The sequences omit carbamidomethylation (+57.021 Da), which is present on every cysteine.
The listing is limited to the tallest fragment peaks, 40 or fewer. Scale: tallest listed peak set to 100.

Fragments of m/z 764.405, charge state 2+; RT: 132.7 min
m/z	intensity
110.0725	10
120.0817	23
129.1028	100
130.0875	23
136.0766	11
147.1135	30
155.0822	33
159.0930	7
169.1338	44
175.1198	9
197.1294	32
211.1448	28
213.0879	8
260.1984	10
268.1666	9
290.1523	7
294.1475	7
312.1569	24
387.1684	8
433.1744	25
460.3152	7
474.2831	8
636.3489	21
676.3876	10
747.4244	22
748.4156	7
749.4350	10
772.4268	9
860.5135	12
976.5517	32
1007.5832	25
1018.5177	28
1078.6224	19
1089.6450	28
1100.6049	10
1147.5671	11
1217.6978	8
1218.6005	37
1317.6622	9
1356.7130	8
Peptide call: IPVAEGMNEIWLR
How sure: firm
Formula: C69H110N18O19S | Calculated mass: 1526.7915 Da | Protein's organism: Homo sapiens | Precursor neutral mass: 1526.795 Da | Cleavage: one end was not made by the enzyme | Residues whose order the peaks leave open: I1-P2, G6-I10, W11-L12
Assignments: 159.0930 -> Imm-W | 175.1198 -> y1 | 211.1448 -> b2 | 474.2831 -> y3 | 1018.5177 -> y8 | 1147.5671 -> y9 | 1218.6005 -> y10 | 1317.6622 -> y11

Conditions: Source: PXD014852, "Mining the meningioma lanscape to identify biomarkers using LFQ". In terms of species, the sample is from Homo sapiens. Recorded for this sample: material: brain tumor tissue; clinical group: meningioma. The peptides result from digestion with trypsin. Instrument and fragmentation method: Q Exactive, HCD.